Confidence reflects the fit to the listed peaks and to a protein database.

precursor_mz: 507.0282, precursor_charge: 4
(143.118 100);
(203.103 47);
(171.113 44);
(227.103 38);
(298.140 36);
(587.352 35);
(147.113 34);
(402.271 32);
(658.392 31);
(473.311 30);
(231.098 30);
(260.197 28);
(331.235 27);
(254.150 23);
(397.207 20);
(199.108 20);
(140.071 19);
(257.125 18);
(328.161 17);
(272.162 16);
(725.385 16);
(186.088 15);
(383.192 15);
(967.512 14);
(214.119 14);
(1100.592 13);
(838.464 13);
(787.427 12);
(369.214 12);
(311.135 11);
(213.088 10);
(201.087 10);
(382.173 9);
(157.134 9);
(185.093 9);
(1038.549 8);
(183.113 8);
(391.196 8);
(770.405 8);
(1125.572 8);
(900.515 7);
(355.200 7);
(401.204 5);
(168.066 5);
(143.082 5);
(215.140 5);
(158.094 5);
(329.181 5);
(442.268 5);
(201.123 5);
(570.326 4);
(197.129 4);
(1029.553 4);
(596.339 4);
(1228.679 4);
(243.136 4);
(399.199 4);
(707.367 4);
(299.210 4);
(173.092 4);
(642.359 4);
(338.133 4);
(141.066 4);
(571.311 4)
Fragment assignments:
y1 +K 147.113
y2 +I 260.197
y3 +A 331.235
y4 +A 402.271
y5 +A 473.311
y6 +N 587.352
y7 +A 658.392
y8 +E 787.427
y9 +L 900.515
y10 +E 1029.553
y11 +A 1100.592
y12 +K 1228.679
b2 +AV 171.113
b3 +T 272.162
b4 +E 401.204
b11 1125.572
y6-NH3 570.326
y8-NH3 770.405
b3-H2O 254.150
b4-H2O 383.192
a2 143.118
int. AA 143.082
int. AN-CO 158.094
int. EA-CO 173.092
int. VT-H2O 183.113
int. AN 186.088
int. EP-CO 199.108
int. EA 201.087
int. VT 201.123
int. TE-CO 203.103
int. TE-H2O 213.088
int. AAA 214.119
int. EL-CO 215.140
int. EP 227.103
int. TE 231.098
int. EL 243.136
int. ANA 257.125
int. PEA 298.140
int. AVK 299.210
int. ANAA 328.161
int. KAE 329.181
int. PEAV 397.207
int. KAEL 442.268
int. PEAVKA 596.339
Matches:
* AVTEPEAVKAELEANAAAIK | 99%
Modified residues: none; Theoretical neutral mass: 2024.0790 Da; Mass error: +2.3 ppm; Share of listed intensity explained: 83%; Backbone bonds with an ion: 15 of 19; Protein match: 5-methyltetrahydropteroyltriglutamate--homocysteine S-methyltransferase (SMACR_05345, A0A8S8ZWH3); Location: 370-389; Protein's organism: Sordaria macrospora; Precursor neutral mass: 2024.084 Da; Order not shown by the fragments: A1-V2, P5-V8

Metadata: The material is from Sordaria macrospora. Sample details: genotype: wild type; medium: SWG medium. Cleaved with trypsin. The fragmentation method was HCD, and the measurements were made on Q Exactive HF.